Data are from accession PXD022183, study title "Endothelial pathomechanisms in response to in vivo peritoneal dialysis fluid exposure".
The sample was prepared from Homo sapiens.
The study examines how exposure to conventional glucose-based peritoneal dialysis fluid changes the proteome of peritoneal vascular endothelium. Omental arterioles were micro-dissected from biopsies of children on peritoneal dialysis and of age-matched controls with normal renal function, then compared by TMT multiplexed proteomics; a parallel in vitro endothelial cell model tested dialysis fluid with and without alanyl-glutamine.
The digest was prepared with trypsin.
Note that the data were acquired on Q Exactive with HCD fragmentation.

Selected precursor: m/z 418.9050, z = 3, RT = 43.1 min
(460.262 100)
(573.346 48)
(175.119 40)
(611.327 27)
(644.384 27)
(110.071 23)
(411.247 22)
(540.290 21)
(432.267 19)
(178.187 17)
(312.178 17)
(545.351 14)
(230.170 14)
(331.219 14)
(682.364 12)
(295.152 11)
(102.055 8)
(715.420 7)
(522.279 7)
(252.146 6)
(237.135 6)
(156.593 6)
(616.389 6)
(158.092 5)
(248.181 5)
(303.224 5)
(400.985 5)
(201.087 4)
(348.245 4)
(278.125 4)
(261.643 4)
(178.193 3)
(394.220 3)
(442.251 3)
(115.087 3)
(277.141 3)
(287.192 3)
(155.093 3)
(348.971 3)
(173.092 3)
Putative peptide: (tmt)-TELAAEVHR, 99%
Modifications: a TMT 6/10/11-plex tag on the N-terminus | Precursor mass error: +0.1 ppm | Matched intensity: 89% | Source protein: Nitric oxide synthase 3 (NOS3, P29474) | Protein's organism: Homo sapiens
Fragment ions:
(460.262 100) "b2"
(573.346 48) "b3"
(175.119 40) "y1"
(611.327 27) "y5"
(644.384 27) "b4"
(110.071 23) "immonium H"
(411.247 22) "y3"
(540.290 21) "y4"
(432.267 19) "a2"
(178.187 17) "unknown"
(312.178 17) "y2"
(545.351 14) "a3"
(230.170 14) "intact tag"
(331.219 14) "b1"
(682.364 12) "y6"
(295.152 11) "y2-NH3"
(102.055 8) "immonium E"
(715.420 7) "b5"
(522.279 7) "y4-H2O"
(252.146 6) "unknown"
(237.135 6) "int. VH"
(156.593 6) "y2++"
(616.389 6) "a4"
(158.092 5) "y1-NH3"
(248.181 5) "unknown"
(303.224 5) "a1"
(400.985 5) "unknown"
(201.087 4) "int. AE"
(348.245 4) "unknown"
(278.125 4) "unknown"
(261.643 4) "y4-H2O++"
(178.193 3) "unknown"
(394.220 3) "y3-NH3"
(442.251 3) "b2-H2O"
(115.087 3) "unknown"
(277.141 3) "unknown"
(287.192 3) "unknown"
(155.093 3) "unknown"
(348.971 3) "unknown"
(173.092 3) "int. AE-CO"